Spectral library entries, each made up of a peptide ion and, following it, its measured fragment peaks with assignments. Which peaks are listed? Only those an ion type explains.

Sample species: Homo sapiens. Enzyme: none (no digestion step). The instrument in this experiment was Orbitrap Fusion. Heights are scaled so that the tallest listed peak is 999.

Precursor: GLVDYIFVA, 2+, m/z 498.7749
<peaks>
808.426: 999 (b7)
907.493: 534 (b8)
120.080: 343 (immonium F)
661.356: 326 (b6)
86.096: 259 (immonium L/I)
143.117: 225 (a2)
189.123: 193 (y2)
548.273: 141 (b5)
171.112: 124 (b2)
336.192: 102 (y3)
247.144: 100 (FV internal)
136.075: 99 (immonium Y)
709.357: 86 (y6-H2O)
219.149: 78 (FV-CO internal)
392.181: 75 (DYI internal)
780.430: 73 (a7)
279.098: 68 (DY internal)
385.208: 65 (b4)
378.166: 59 (VDY internal)
251.103: 45 (DY-CO internal)
633.361: 43 (a6)
270.181: 42 (b3)
539.251: 41 (DYIF internal)
520.278: 39 (a5)
</peaks>
Probability correct: 99%

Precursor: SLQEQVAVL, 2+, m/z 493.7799
<peaks>
86.096: 999 (immonium L/I)
756.389: 953 (b7)
855.456: 622 (b8)
132.102: 571 (y1)
173.128: 221 (a2)
685.351: 219 (b6)
231.170: 169 (y2)
586.284: 143 (b5)
101.071: 135 (immonium Q)
738.380: 126 (b7-H2O)
258.108: 109 (QE internal)
84.043: 105 (immonium E-H2O)
201.123: 101 (b2)
143.118: 92 (VA-CO internal)
458.223: 81 (b4)
171.113: 79 (VA internal)
837.444: 77 (b8-H2O)
838.430: 76 (b8-NH3)
240.098: 64 (QE-H2O internal)
329.182: 63 (b3)
242.150: 62 (LQ internal)
386.167: 61 (QEQ internal)
102.055: 57 (immonium E)
</peaks>
Probability correct: 99%

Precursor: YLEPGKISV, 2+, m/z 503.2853
<peaks>
1005.559: 999 (p)
600.373: 552 (y6)
136.076: 408 (immonium Y)
249.160: 383 (a2)
86.096: 314 (immonium L/I)
729.415: 254 (y7)
277.155: 227 (b2)
406.198: 151 (b3)
711.404: 132 (y7-H2O)
396.261: 129 (PGKI internal)
283.177: 96 (PGK internal)
118.086: 71 (y1)
84.080: 63 (immonium K-NH3)
205.118: 45 (y2)
</peaks>
Probability correct: 99%